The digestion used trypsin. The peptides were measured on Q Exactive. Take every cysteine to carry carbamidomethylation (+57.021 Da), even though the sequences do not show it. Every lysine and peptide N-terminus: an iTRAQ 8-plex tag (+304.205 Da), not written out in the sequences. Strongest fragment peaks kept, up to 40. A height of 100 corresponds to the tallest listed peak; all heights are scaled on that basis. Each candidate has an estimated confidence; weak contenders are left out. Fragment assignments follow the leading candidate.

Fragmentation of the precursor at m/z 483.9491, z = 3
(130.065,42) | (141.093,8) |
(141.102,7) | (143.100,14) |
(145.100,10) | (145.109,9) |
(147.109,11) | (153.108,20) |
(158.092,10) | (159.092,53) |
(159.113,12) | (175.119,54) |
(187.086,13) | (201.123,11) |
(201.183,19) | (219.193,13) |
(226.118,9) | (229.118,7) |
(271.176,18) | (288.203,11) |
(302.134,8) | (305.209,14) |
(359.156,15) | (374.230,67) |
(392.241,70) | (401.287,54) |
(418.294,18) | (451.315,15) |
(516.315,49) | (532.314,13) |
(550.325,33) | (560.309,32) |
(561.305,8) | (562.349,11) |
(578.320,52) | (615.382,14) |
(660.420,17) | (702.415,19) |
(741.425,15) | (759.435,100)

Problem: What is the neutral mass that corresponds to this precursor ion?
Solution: The calculation (m/z − 1.00728) × 3 returns 1448.825 Da.

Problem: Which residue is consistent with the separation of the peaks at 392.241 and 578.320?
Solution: The two peaks differ by 186.079; this matches tryptophan (W), residue mass 186.079.

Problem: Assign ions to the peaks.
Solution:
y1-NH3: 158.092
imm. W: 159.092
y1: 175.119
internal-DI-CO: 201.123
internal-DI: 229.118
y2-NH3: 271.176
y2: 288.203
internal-SVD: 302.134
internal-GSVD: 359.156
b1: 392.241
y3: 401.287
y4: 516.315
a2: 550.325
b2-H2O: 560.309
b2: 578.320
y5: 615.382
y6: 702.415
y7-H2O: 741.425
y7: 759.435

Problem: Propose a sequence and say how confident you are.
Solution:
#1 SWIGSVDILR, probability 0.99

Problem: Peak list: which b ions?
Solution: b1 and b2.

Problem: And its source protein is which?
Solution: Protein-glutamine gamma-glutamyltransferase 2 (TGM2, P21980), residues 253 to 262.

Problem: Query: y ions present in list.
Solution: y1, y2, y3, y4, y5, y6 and y7.